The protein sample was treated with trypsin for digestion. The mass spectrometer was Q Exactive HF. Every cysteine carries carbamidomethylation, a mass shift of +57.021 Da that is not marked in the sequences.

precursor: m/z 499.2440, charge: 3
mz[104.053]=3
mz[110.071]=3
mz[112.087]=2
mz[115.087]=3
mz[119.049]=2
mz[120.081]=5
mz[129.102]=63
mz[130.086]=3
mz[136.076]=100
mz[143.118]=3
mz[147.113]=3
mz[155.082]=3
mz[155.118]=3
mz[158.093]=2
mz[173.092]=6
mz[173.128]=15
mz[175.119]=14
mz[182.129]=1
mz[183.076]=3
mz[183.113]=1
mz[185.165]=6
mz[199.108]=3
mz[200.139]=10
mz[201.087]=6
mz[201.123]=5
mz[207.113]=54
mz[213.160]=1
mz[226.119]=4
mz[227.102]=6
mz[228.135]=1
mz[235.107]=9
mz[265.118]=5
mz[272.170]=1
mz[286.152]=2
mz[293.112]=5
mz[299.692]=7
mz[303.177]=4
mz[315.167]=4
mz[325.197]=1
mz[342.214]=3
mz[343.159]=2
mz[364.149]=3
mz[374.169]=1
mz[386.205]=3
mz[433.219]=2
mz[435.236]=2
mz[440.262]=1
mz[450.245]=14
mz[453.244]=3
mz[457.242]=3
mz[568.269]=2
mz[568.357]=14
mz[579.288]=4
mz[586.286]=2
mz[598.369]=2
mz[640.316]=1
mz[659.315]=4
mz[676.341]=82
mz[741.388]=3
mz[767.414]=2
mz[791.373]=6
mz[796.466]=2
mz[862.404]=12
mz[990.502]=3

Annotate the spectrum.
imm(R-NH3) 112.087 | imm(F) 120.081 | imm(Y) 136.076 | y(1)-NH3+ 158.093 | int EA-CO 173.092 | y(1)+ 175.119 | int EA-H2O 183.076 | int PE-CO 199.108 | int AK 200.139 | int EA 201.087 | a(2)+ 207.113 | int PE 227.102 | b(2)+ 235.107 | int YE-CO 265.118 | y(2)-NH3+ 286.152 | int YE 293.112 | y(2)+ 303.177 | int KAD 315.167 | int AAKA 342.214 | b(3)+ 364.149 | int PEF 374.169 | int AKAD 386.205 | y(3)-NH3+ 433.219 | y(3)+ 450.245 | y(4)+ 579.288 | y(5)-NH3+ 659.315 | y(5)+ 676.341 | y(6)+ 791.373 | y(7)+ 862.404 | y(8)+ 990.502

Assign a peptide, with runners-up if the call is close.
- AYEAAKADPEFQR (confidence 99%)

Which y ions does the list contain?
y1, y2, y3, y4, y5, y6, y7 and y8.

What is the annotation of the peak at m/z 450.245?
The ion y(3)+ gives the peak at m/z 450.245; it corresponds to the last 3 residues (FQR), charge 1+.

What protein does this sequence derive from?
Tryptophan synthase beta chain (trpB, A0A1I7MV08, Hyphomicrobium facile), residues 48 to 60.

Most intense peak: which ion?
The peak at m/z 136.076 belongs to imm(Y), i.e. the immonium ion of tyrosine.